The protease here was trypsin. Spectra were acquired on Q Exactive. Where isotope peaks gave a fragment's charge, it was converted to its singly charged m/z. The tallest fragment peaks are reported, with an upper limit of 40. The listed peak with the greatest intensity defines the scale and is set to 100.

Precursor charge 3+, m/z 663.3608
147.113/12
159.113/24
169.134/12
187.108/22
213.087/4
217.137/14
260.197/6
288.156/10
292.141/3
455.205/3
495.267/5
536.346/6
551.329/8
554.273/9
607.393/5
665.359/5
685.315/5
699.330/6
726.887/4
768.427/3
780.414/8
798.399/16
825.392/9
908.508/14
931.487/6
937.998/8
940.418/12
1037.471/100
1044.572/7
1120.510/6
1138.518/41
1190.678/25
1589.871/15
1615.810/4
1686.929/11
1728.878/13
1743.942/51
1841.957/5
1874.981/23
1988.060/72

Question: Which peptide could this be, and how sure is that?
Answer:
* IMGPHYVPGKKEDLYLK (prob. 0.99)

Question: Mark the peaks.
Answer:
147.113,y1
217.137,a2
260.197,y2
292.141,int(GPH)
455.205,int(GPHY)
536.346,y4
699.330,b6
780.414,y6
798.399,b7
908.508,y7
937.998,y16(2+)
1190.678,y10
1589.871,y13
1686.929,y14
1728.878,b15
1743.942,y15
1841.957,b16
1874.981,y16
1988.060,parent